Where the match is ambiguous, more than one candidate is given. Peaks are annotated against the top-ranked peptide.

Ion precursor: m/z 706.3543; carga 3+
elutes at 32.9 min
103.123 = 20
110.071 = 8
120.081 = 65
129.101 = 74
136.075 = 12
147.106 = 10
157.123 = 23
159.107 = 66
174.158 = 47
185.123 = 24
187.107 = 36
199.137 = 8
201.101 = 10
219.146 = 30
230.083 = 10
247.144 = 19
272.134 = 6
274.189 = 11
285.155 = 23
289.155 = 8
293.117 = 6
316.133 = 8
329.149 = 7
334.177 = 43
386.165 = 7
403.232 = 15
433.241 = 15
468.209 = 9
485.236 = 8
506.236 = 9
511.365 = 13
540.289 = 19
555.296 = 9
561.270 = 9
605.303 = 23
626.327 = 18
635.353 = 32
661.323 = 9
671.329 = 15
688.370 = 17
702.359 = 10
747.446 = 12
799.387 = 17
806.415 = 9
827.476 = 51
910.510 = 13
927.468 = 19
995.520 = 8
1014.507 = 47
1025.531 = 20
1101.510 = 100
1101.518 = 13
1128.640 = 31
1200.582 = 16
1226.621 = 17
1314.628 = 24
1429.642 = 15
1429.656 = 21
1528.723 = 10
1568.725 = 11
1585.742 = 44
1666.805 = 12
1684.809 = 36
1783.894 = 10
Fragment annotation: 274.189: y2 | 403.232: y3 | 540.289: y4 | 671.329: y5 | 799.387: y6 | 1101.510: y9 | 1200.582: y10 | 1314.628: y11 | 1429.642: y12 | 1528.723: y13 | 1585.742: y14 | 1684.809: y15 | 1783.894: y16 | 187.107: b2 | 334.177: b3 | 433.241: b4 | 1568.725: y14-NH3 | 1666.805: y15-H2O | 329.149: int(VDN) | 386.165: int(GVDN) | 110.071: imm. H | 120.081: imm. F
Hits:
1. SVFVVGVDNVSSQQMHEVR - very strong
Mods: none
Chemical formula: C90H145N27O30S
Calculated monoisotopic mass: 2116.0371 Da
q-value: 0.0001
Precursor neutral mass: 2116.041 Da
Order not shown by the fragments: S1-V2, S11-Q13, V18-R19

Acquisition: Protease: trypsin.